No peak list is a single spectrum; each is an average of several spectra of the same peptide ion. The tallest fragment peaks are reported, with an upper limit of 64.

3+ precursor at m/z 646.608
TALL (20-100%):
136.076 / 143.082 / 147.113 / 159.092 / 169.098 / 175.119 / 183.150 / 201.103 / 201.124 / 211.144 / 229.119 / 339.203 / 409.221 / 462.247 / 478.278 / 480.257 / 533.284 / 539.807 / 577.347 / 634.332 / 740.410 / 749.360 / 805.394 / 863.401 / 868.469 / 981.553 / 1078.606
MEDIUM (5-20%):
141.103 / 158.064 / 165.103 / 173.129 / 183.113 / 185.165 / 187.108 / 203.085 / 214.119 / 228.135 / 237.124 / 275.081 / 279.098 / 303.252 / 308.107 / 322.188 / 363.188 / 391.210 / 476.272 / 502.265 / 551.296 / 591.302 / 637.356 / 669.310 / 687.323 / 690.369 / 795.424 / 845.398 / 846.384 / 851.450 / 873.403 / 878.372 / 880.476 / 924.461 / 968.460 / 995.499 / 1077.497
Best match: LDFC(+57.02)NLDVNDT(+79.97)AAFSR
Estimated probability: 70%
Not ruled out: LDFC(+57.02)NLDVNDTAAFS(+79.97)R (confidence 25%)
Species: Escherichia coli
Peak annotations for the leading candidate:
175.119 y1
201.124 a2
229.119 b2
391.210 y3-H2O
409.221 y3
462.247 y4-H2O
480.257 y4
533.284 y5-H2O
551.296 y5
634.332 y6-H3PO4
749.360 y7-H3PO4
863.401 y8-H3PO4
878.372 b7
1077.497 y10-H3PO4

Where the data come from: The sample analysed here came from Escherichia coli. For these spectra the fragmentation method was HCD.